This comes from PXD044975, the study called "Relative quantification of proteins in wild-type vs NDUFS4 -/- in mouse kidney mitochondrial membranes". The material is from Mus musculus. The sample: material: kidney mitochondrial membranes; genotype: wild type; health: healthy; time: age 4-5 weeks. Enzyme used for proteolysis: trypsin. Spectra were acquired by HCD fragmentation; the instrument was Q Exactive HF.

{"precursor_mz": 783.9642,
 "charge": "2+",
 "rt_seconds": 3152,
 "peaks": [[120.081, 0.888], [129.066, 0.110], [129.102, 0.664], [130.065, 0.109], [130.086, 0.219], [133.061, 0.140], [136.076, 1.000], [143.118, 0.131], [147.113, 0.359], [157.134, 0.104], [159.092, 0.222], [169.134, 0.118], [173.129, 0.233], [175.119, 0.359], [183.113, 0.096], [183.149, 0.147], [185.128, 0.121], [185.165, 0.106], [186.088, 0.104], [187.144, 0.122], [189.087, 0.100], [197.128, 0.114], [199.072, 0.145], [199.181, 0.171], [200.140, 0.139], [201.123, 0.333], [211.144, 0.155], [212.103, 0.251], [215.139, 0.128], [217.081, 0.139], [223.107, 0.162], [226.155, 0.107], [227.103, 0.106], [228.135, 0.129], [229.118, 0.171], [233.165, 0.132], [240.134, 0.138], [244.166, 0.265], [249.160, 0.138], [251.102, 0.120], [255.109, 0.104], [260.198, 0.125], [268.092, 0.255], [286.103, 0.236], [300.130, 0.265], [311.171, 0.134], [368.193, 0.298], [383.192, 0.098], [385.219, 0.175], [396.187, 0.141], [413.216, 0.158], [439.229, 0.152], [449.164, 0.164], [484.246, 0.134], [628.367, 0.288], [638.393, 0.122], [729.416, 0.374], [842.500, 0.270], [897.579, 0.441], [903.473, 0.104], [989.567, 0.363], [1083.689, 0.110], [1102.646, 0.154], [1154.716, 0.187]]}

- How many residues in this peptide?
  It contains 16 residues.

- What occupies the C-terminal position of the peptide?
  That is lysine (K).

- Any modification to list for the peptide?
  No.

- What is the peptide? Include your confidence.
  AGGNIASVPSNLLLLK (confidence 99%)

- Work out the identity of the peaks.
  147.11: y1, 260.20: y2, 897.58: y8, 1083.69: y10, 1154.72: y11, 129.07: b2, 186.09: b3, 300.13: b4, 413.22: b5, 129.10: y1-H2O, 130.09: y1-NH3, 396.19: b5-NH3, 385.22: a5

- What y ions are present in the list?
  y1, y2, y8, y10 and y11.

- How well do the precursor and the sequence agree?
  A theoretical m/z of 783.9643 puts the error at -0.2 ppm.